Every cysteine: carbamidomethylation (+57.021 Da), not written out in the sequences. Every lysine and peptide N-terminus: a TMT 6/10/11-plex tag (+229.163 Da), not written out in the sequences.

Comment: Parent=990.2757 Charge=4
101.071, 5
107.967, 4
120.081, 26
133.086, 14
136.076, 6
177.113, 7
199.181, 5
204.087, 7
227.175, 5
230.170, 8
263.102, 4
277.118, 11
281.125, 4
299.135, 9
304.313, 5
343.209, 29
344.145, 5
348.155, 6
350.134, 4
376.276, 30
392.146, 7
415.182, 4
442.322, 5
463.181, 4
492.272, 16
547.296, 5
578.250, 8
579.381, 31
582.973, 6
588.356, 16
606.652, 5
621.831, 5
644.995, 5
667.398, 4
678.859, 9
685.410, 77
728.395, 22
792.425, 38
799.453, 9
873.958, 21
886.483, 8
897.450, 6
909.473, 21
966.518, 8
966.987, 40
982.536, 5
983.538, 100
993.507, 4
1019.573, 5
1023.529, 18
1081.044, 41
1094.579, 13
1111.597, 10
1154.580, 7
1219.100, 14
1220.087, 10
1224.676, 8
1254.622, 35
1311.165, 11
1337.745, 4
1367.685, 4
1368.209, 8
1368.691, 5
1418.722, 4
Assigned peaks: 376.276 is y1 +K; 588.356 is y3 +PD; 685.410 is y4 +P; 343.209 is y4 2+; 799.453 is y5 +N; 886.483 is y6 +S; 983.538 is y7 +P; 492.272 is y7 2+; 1111.597 is y8 +Q; 1224.676 is y9 +L; 442.322 is b2 +VL; 579.381 is b3 +H; 621.831 is b9 2+; 678.859 is b10 2+ +N; 728.395 is b11 2+ +V; 792.425 is b12 2+ +Q; 873.958 is b13 2+ +Y; 909.473 is b14 2+ +A; 966.987 is b15 2+ +D; 1023.529 is b16 2+ +L; 1081.044 is b17 2+ +D; 1154.580 is b18 2+ +F; 1219.100 is b19 2+ +E; 1254.622 is b20 2+ +A; 1311.165 is b21 2+ +I; 667.398 is y4-H2O; 966.518 is y7-NH3; 1094.579 is y8-NH3; 547.296 is y8-H2O 2+; 199.181 is int(IL-CO); 227.175 is int(IL); 263.102 is int(DF); 277.118 is int(FE); 281.125 is int(PSN-H2O); 299.135 is int(PSN); 344.145 is int(DLD); 348.155 is int(FEA); 350.134 is int(YAD); 392.146 is int(DFE); 415.182 is int(ADLD); 463.181 is int(DFEA); 101.071 is imm. Q; 120.081 is imm. F; 136.076 is imm. Y; 230.170 is whole tag
Matches:
* VLHPPPDQENVQYADLDFEAILLQPSNPPDK - very strong, 99%
Modified residues: only the fixed ones
Chemical formula: C174[13C]8H279N41[15N]2O55
Calculated monoisotopic mass: 3957.0566 Da
Share of listed intensity explained: 87%
Backbone bonds with an ion: 23 of 30
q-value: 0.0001
Measured neutral mass: 3957.074 Da
Residues whose order the peaks leave open: V1-L2, P4-E9, P29-D30

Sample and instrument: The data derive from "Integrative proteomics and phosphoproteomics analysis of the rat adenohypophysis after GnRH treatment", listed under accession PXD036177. The sample was sourced from Rattus norvegicus. The sample: material: adenohypophysis; multiplexed conditions: negative control and GnRH (gonadorelin) treated. Protease used: trypsin. The spectra come from Q Exactive HF, and fragmentation was by HCD.